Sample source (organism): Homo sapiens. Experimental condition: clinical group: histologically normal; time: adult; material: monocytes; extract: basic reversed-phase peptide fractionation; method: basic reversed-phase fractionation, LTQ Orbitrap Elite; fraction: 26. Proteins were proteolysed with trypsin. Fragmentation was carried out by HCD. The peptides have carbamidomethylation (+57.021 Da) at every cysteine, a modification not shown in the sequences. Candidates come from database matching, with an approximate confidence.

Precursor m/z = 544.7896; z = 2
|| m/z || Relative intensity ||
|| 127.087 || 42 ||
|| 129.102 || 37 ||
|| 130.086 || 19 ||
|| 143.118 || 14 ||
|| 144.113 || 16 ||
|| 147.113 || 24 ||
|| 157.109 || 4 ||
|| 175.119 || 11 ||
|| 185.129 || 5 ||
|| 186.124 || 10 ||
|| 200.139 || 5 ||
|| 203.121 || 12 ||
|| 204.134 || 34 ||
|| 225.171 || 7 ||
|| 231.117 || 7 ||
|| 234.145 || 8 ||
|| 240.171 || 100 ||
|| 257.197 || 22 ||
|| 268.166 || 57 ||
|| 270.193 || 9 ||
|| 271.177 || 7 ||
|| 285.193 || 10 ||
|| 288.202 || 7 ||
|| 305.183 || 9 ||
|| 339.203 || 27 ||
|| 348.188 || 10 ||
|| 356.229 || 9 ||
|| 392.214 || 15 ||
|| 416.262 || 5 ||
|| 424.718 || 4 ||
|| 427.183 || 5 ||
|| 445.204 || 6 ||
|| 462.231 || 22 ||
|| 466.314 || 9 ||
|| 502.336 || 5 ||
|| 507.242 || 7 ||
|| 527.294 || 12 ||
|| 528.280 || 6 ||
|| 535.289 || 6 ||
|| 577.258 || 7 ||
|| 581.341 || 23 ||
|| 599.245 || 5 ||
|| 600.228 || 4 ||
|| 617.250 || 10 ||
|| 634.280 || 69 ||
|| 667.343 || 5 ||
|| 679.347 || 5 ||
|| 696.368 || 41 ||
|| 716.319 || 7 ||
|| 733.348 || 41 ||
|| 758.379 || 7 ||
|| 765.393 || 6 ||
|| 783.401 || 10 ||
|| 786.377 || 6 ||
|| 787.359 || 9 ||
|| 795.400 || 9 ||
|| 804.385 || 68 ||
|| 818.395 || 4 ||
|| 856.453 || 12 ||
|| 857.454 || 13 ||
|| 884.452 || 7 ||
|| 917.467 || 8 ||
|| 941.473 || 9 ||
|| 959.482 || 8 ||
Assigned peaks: 147.113 is y1 +K, 234.145 is y2 +S, 348.188 is y3 +N, 462.231 is y4 +N, 577.258 is y5 +D, 634.280 is y6 +G, 733.348 is y7 +V, 804.385 is y8 +A, 917.467 is y9 +L, 285.193 is b2 +[+43.0058]-KL, 356.229 is b3 +A, 129.102 is y1-H2O, 130.086 is y1-NH3, 445.204 is y4-NH3, 617.250 is y6-NH3, 716.319 is y7-NH3, 786.377 is y8-H2O, 787.359 is y8-NH3, 268.166 is b2-NH3, 339.203 is b3-NH3, 144.113 is a1, 257.197 is a2, 185.129 is internal LA
Interpretation: [+43.0058]-KLAVGDNNSK [very high]
Mods: carbamylation on the N-terminus | Mass error: +2.3 ppm | Explained intensity: 49% | Protein match: Ras GTPase-activating-like protein IQGAP1 (IQGAP1, P46940) | Position in protein: 675-684 | Residues whose order the peaks leave open: none